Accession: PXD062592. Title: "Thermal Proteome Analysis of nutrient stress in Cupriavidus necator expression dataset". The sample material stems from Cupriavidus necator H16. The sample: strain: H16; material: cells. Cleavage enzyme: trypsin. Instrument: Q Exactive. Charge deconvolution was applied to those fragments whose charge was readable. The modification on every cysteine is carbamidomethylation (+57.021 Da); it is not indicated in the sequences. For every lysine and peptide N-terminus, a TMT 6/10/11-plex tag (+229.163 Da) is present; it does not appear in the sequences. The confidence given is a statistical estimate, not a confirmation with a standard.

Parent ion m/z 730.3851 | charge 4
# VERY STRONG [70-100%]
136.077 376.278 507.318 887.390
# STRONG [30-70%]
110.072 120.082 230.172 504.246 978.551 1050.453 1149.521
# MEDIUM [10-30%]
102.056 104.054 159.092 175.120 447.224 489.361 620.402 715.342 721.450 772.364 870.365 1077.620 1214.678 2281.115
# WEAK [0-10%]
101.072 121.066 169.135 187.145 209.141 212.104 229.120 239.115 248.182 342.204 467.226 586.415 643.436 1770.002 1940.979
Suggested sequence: GCGPNGDYVLLDLTHVGAETIMK (99%)
Modified residues: only the fixed ones; Calculated monoisotopic mass: 2917.5083 Da; Precursor mass error: +1.0 ppm; Explained intensity: 84%; Bond coverage: 14 of 22; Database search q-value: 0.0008; Neutral mass: 2917.511 Da; Residues the ladder does not order: G1-C2, P4-N5, L10-T14, G17-E19
Fragment annotation:
ion	m/z
b7	887.390
Imm-Y	136.077
y2	507.318
y1	376.278
Imm-H	110.072
b8	1050.453
tag ion	230.172
y7	978.551
b9	1149.521
b3	504.246
y3	620.402
y8	1077.620
b6	772.364
b7-17	870.365
b5	715.342
b2	447.224
b20-18	2281.115
y9	1214.678
Imm-M	104.054
y4	721.450
Imm-E	102.056
int. TH	239.115
int. LLD	342.204
y14	1770.002
b16	1940.979
int. PN	212.104
int. DLTH	467.226
int. LD	229.120